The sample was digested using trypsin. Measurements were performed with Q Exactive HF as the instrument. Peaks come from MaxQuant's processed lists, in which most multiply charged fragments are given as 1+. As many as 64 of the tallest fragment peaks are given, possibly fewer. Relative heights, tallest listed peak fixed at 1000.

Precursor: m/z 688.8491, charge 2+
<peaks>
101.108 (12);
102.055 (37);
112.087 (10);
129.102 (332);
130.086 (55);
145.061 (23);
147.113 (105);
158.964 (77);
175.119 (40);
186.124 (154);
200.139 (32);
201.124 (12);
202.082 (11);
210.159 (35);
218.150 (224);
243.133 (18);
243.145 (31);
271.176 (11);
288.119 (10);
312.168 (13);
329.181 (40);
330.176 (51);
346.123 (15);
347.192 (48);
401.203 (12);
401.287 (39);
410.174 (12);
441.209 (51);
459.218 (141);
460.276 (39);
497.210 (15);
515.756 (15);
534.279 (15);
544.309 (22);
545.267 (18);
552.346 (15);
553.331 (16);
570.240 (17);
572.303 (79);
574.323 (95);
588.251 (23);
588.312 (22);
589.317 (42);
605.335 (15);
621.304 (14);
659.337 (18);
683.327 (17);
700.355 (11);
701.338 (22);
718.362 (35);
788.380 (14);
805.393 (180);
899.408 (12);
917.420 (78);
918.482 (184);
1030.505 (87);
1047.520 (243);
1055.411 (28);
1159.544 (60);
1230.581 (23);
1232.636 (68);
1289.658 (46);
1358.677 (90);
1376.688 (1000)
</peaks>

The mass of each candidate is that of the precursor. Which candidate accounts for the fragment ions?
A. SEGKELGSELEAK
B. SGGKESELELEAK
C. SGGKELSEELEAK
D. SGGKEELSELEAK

C.

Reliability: almost certain, 99%
Fragment matches:
1376.688  precursor
129.102  y1-H2O
1047.520  y9
218.150  y2
918.482  y8
805.393  y7
186.124  internal GK
459.218  b5
147.113  y1
1030.505  b10
572.303  b6
917.420  b9
1232.636  y11
1159.544  b11
130.086  y1-NH3
441.209  b5-H2O
330.176  b4
347.192  y3
1289.658  y12
589.317  y5
329.181  y3-H2O
460.276  y4
102.055  Imm-E
718.362  y6
200.139  y2-H2O
243.145  internal GGK
145.061  b2
1230.581  b12
544.309  a6
701.338  y6-NH3
588.312  y10++
659.337  b7
243.133  internal EL
515.756  b10++
346.123  internal SEE
788.380  b8
312.168  b4-H2O
201.124  y2-NH3
899.408  b9-H2O
101.108  Imm-K
202.082  b3
700.355  y6-H2O